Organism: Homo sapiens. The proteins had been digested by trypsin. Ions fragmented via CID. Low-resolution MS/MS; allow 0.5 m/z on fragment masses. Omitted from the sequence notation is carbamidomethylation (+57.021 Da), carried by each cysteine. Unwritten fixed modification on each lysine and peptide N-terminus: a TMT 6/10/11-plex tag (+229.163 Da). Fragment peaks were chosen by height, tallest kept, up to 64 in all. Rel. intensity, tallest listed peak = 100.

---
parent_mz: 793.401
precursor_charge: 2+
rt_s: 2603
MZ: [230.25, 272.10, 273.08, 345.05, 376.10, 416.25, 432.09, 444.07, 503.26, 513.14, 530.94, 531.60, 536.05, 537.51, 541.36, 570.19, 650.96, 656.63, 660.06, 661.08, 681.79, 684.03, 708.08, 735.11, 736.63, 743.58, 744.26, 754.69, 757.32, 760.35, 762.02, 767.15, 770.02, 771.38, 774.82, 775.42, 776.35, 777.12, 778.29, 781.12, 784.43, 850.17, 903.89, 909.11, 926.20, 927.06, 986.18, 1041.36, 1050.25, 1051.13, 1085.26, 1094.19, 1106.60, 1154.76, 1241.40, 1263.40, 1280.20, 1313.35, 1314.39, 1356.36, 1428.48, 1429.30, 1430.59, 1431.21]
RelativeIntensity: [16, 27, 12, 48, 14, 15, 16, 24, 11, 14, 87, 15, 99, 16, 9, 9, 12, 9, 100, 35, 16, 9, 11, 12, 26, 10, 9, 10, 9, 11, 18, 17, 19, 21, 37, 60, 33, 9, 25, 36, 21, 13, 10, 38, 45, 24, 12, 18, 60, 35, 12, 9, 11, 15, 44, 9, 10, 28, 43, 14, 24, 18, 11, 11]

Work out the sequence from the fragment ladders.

Precursor m/z 793.401 at 2+ works out to 1584.787 Da neutral mass.

y ions: C-terminus first, starting mass water plus a proton (19.018):
y1 376.10: +357.08 = K(+229.16)
y2 536.05: +159.95 = C(+57.02)
y? 926.20: +390.15 = a stretch that the mass alone does not identify
y? 1041.36: +115.16 = D
y? 1241.40: +200.04 = a gap that may be A + E, or L/I + S, or T + V (this step gives no order)
What remains between the final y ion and the whole peptide (MH+)? 344.39 = D with the terminal +229.16

For the b series, read from the N-terminus and start from a proton (1.007):
b1 345.05: +344.04 = D with the terminal +229.16
b2 432.09: +87.04 = S
b4 660.06: +227.97 = a gap that may be D + L/I, or E + V, or M + P, or N + N (this step gives no order)
b? 1050.25: +390.19 = a stretch that the mass alone does not identify
Remaining mass between the last b ion and MH+ - H2O: 517.53 = a gap that may be C(+57.02) + K(+229.16) (this step gives no order)

Given the precursor mass, the b ion at 432.09 and the y ion at 1041.36 break bonds that are 113.35 apart: L/I

The steps fix DSLD(390.19 Da)CK, where a mass stands for residues that they leave open. Read L as L or I.

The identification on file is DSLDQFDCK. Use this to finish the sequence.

390.19: QFD, 390.154 by calculation
Calculated mass 1584.786 Da; observed 1584.787 Da.

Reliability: high
Assignments: 345.05 is b(1); 376.10 is y(1); 432.09 is b(2); 536.05 is y(2); 660.06 is b(4); 661.08 is b(4)+i; 781.12 is y(4)-NH3; 784.43 is parent-H2O^2; 926.20 is y(5); 927.06 is y(5)+i; 1041.36 is y(6); 1050.25 is b(7); 1051.13 is b(7)+i; 1241.40 is y(8)